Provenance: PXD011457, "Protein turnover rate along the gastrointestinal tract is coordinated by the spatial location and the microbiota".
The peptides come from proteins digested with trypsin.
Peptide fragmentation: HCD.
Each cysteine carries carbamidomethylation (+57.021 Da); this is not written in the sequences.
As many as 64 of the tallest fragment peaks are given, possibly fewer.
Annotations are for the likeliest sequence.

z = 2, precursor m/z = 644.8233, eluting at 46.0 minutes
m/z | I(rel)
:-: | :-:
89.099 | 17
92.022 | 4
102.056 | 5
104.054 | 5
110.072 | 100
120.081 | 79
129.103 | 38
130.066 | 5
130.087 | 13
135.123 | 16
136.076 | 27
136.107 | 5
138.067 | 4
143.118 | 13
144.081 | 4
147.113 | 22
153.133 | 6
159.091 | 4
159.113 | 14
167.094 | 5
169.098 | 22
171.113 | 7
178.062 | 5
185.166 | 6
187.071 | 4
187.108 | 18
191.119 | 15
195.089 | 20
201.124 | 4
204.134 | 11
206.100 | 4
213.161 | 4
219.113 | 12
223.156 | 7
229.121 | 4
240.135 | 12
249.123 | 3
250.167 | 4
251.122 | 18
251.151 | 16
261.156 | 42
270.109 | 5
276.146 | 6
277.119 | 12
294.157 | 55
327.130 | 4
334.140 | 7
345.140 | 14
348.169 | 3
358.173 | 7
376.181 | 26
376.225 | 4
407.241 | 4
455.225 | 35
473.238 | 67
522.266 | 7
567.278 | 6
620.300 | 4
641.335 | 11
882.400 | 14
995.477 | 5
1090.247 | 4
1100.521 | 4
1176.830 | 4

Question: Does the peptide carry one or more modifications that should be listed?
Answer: Yes. On the peptide: deamidation on N9.

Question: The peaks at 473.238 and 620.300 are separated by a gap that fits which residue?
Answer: The difference is 147.062, which corresponds to phenylalanine (F), residue mass 147.068.

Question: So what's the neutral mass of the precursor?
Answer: 1287.632 Da, obtained as 2 × (m/z − 1.00728).

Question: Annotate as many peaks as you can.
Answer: 147.113: y1 +K; 204.134: y2 +G; 261.156: y3 +G; 376.181: y4 +N[Deamidated]; 473.238: y5 +P; 620.300: y6 +F; 882.400: y8 +DF; 995.477: y9 +L; 294.157: b3 +VGH; 407.241: b4 +L; 522.266: b5 +D; 130.087: y1-NH3; 187.108: y2-NH3; 358.173: y4-H2O; 276.146: b3-H2O; 129.103: a2; 167.094: internal GH-CO; 195.089: internal GH; 223.156: internal HL-CO; 251.151: internal HL; 270.109: internal PN[Deamidated]G; 327.130: internal PN[Deamidated]GG; 110.072: imm. H; 120.081: imm. F

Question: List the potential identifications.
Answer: VGHLDFFPN[Deamidated]GGK
ID confidence: near certain
Not ruled out: none in contention

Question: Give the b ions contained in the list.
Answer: b3, b4 and b5.

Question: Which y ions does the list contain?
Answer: y1, y2, y3, y4, y5, y6, y8 and y9.

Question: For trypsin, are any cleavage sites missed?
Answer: None were missed.

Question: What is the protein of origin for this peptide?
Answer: Pancreatic lipase-related protein 2 (Pnliprp2, P17892), residues 253 to 264.